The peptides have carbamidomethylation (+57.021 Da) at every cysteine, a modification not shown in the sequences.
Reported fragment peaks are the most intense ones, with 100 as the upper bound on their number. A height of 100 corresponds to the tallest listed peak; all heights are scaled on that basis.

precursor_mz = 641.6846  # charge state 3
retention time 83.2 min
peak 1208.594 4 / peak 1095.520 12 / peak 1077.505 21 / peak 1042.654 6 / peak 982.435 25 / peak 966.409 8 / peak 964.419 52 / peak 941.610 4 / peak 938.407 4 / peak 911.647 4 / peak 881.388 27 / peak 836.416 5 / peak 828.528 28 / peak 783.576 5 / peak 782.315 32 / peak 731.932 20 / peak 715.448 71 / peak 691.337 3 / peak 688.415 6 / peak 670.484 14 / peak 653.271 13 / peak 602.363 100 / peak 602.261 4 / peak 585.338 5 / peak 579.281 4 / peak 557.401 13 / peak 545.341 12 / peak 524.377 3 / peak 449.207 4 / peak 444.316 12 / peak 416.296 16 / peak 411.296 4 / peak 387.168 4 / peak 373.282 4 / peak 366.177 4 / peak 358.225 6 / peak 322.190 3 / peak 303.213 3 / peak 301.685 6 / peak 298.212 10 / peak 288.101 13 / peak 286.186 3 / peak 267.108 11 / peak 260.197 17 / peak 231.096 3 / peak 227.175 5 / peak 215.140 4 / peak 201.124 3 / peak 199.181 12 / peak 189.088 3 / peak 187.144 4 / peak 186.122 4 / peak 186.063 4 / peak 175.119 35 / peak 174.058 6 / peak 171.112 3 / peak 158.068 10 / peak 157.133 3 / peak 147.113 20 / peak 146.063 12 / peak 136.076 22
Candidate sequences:
  [+42.0106]-MNVEHEVTLLIGEIKR - 0.99
PTMs: acetylation on the N-terminus
Molecular formula: C84H143N23O26S
Calculated mass: 1922.0295 Da
Precursor mass error: +1.3 ppm
Bonds covered: 14 of 15
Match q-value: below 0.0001
Protein match: Costars domain-containing protein (DPMN_127654, A0A9D4GY55)
Residues: 1-16
Species: Dreissena polymorpha
Residues whose order the peaks leave open: E4-H5
Fragment assignments:
* 146.063 = a1
* 171.112 = internal-IG
* 174.058 = b1
* 175.119 = y1
* 187.144 = internal-TL-CO
* 199.181 = internal-LL-CO
* 201.124 = internal-VT
* 215.140 = internal-TL
* 227.175 = internal-LL
* 267.108 = internal-EH
* 286.186 = y2-NH3
* 288.101 = b2
* 301.685 = y5^2
* 303.213 = y2
* 358.225 = y6^2
* 366.177 = internal-VEH
* 387.168 = b3
* 416.296 = y3
* 545.341 = y4
* 585.338 = y5-NH3
* 602.363 = y5
* 653.271 = b5
* 715.448 = y6
* 782.315 = b6
* 828.528 = y7
* 881.388 = b7
* 941.610 = y8
* 964.419 = b8-H2O
* 982.435 = b8
* 1042.654 = y9
* 1077.505 = b9-H2O
* 1095.520 = b9
* 1208.594 = b10

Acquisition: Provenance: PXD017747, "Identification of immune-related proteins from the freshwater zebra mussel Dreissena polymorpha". The analysed material came from Dreissena polymorpha. The protease used was trypsin. Tandem mass spectra were obtained on Q Exactive HF.